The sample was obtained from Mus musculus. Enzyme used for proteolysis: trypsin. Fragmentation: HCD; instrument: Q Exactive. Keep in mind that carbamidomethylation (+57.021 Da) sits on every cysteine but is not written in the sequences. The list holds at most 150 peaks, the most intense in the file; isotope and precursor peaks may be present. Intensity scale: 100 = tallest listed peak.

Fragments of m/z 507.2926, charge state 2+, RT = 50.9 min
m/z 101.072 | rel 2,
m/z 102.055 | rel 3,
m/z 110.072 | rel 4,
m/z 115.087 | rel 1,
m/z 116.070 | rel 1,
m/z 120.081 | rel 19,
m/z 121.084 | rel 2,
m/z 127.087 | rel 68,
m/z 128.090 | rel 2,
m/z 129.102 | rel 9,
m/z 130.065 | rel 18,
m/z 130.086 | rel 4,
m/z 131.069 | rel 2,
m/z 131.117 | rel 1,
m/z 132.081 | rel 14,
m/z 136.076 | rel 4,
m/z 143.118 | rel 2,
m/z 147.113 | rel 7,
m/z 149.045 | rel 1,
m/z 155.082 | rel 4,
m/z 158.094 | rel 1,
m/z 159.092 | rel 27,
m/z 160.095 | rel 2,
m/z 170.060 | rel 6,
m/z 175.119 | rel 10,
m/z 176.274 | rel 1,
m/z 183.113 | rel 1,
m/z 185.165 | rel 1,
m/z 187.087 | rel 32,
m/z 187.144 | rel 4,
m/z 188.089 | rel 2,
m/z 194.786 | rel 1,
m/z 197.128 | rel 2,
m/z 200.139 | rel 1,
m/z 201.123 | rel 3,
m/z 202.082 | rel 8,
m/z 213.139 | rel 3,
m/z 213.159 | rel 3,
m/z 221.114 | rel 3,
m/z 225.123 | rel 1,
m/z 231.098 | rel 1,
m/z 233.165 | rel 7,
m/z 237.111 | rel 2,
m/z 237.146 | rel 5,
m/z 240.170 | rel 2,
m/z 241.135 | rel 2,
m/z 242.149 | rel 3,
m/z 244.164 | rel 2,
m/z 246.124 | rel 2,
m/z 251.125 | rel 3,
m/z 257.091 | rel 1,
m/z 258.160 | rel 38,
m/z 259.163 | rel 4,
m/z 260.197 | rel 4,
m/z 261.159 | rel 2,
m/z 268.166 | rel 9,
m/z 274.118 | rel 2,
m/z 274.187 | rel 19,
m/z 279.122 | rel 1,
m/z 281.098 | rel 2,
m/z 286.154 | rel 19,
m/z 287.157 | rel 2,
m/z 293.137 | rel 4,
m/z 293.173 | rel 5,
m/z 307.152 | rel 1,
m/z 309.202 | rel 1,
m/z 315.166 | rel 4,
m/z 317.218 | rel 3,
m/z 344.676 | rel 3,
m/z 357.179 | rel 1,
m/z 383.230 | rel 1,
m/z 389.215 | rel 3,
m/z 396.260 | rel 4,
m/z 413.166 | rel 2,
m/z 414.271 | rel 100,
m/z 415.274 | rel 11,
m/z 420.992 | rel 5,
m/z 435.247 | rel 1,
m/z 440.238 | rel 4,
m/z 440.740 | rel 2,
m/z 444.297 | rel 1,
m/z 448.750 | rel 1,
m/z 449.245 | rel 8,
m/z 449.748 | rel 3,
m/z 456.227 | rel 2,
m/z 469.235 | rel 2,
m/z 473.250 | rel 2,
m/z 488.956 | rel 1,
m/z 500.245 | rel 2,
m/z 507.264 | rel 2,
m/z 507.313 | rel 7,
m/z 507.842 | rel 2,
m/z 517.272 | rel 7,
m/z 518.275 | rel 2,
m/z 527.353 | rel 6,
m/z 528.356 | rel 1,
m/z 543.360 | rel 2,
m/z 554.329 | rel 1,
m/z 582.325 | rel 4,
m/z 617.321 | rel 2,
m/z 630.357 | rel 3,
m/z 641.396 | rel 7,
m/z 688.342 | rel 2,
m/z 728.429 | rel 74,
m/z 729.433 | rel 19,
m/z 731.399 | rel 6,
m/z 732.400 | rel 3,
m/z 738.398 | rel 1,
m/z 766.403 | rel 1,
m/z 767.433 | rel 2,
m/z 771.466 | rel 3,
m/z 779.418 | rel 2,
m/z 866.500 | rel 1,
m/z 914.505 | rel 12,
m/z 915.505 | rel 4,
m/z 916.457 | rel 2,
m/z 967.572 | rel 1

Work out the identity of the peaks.
147.113 y1 +K; 260.197 y2 +L; 317.218 y3 +G; 414.271 y4 +P; 527.353 y5 +I; 641.396 y6 +N; 728.429 y7 +S; 914.505 y8 +W; 286.154 b2 +VW; 129.102 y1-18; 130.086 y1-17; 396.260 y4-18; 448.750 y8-18^2; 449.245 y8-17^2; 258.160 a2; 127.087 int(PG-28); 155.082 int(PG); 202.082 int(SN); 246.124 int(WS-28); 268.166 int(IPG); 274.118 int(WS); 315.166 int(SNI); 159.092 imm. W; 128.090 int(PG-28)+i; 160.095 imm. W+i; 259.163 a2+i; 287.157 b2+i; 415.274 y4+i; 449.748 y8-17^2+i; 528.356 y5+i; 729.433 y7+i; 915.505 y8+i

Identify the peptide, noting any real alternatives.
* VWSNIPGLK (near certain)

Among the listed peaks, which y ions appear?
y1, y2, y3, y4, y5, y6, y7 and y8.

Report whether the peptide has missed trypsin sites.
No, none.

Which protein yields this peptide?
DNA (cytosine-5)-methyltransferase 3-like (Dnmt3l, Q9CWR8), residues 359 to 367.